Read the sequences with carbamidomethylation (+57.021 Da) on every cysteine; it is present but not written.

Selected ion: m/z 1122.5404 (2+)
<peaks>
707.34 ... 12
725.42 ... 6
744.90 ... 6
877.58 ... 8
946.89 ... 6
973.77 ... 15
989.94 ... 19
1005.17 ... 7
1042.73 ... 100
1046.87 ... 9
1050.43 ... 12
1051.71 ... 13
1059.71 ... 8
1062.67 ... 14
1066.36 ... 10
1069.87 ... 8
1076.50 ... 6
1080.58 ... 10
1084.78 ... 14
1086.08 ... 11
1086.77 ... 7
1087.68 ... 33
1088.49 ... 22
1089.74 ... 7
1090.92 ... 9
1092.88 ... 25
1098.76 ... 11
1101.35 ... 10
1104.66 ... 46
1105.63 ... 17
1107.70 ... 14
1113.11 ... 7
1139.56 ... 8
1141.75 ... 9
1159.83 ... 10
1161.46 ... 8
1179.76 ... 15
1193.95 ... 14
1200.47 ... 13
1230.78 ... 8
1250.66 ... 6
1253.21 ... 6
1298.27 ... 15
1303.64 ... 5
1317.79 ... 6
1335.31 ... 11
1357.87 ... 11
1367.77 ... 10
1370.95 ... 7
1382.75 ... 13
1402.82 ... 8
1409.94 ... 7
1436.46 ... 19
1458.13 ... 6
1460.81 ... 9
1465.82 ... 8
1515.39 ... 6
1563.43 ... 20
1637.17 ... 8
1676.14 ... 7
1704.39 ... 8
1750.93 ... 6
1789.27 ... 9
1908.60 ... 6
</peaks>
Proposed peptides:
1. IWEVYGSTEGNMGLVNYVGR [0.90]
PTMs: none | Formula: C100H150N26O31S | Mass error: -0.8 ppm | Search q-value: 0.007 | From protein: Long-chain fatty acid transport protein 5 (SLC27A5, Q9Y2P5) | Protein positions: 428-447 | Neutral mass: 2243.066 Da | Order taken from the database: W2-E9, G10-M12, G13-L14, V15-N16, Y17-R20
Peak assignments: 707.34 = y6; 877.58 = y8; 1179.76 = y11; 1066.36 = y19(2+); 1367.77 = b12; 1750.93 = b16; 1104.66 = b10-H2O or y10-H2O

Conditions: The sample was obtained from Homo sapiens. Calculus prewashed and demineralised in EDTA or HCl; pellet extracted with GuHCl; soluble/insoluble fractions processed by 3 kDa ultrafiltration, acetone precipitation or SP3 beads; reduced, alkylated, trypsin digested, C18 zip-tip desalted; LC-MS/MS on Orbitrap Elite or Q Exactive. Sample conditions: material: ancient dental calculus. Proteins were digested with trypsin. MS2 resolution: low (0.5 m/z tolerance).